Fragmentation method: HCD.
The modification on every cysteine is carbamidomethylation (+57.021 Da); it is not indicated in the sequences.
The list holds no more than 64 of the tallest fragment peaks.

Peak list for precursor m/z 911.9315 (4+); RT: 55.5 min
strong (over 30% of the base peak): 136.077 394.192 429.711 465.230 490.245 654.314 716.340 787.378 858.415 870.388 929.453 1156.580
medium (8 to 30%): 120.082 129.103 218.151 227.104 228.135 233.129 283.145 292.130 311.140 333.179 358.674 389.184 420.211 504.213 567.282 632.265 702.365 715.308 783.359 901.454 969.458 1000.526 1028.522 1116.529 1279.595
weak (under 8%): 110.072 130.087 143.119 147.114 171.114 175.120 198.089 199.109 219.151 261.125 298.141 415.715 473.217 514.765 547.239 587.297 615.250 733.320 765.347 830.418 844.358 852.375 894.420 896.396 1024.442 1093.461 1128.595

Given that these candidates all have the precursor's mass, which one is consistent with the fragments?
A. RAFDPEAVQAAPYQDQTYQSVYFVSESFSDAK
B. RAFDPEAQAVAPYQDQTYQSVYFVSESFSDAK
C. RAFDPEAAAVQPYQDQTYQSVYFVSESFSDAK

C, RAFDPEAAAVQPYQDQTYQSVYFVSESFSDAK.

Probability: 99%
Assignments: Imm-F (120.082), y1-H2O (129.103), y1-NH3 (130.087), Imm-Y (136.077), int AV-CO (143.119), y1 (147.114), int AV (171.114), int PE-CO (199.109), y2 (218.151), int PE (227.104), int VQ (228.135), int PY-CO (233.129), int PY (261.125), int YF-CO (283.145), int YQ (292.130), int PEA (298.141), int YF (311.140), y3 (333.179), b6++ (358.674), int QPY (389.184), b7++ (394.192), y4 (420.211), b8++ (429.711), b9++ (465.230), b4-NH3 (473.217), b4 (490.245), int PYQD (504.213), b10++ (514.765), y5 (567.282), b5 (587.297), y6 (654.314), b6 (716.340), int PYQDQT (733.320), y7-H2O (765.347), y7 (783.359), b7 (787.378), a8 (830.418), y8-H2O (852.375), b8 (858.415), y8 (870.388), b16++ (894.420), a9 (901.454), b9 (929.453), y9 (969.458), a10 (1000.526), b10 (1028.522), y10 (1116.529), b11 (1156.580), y11 (1279.595)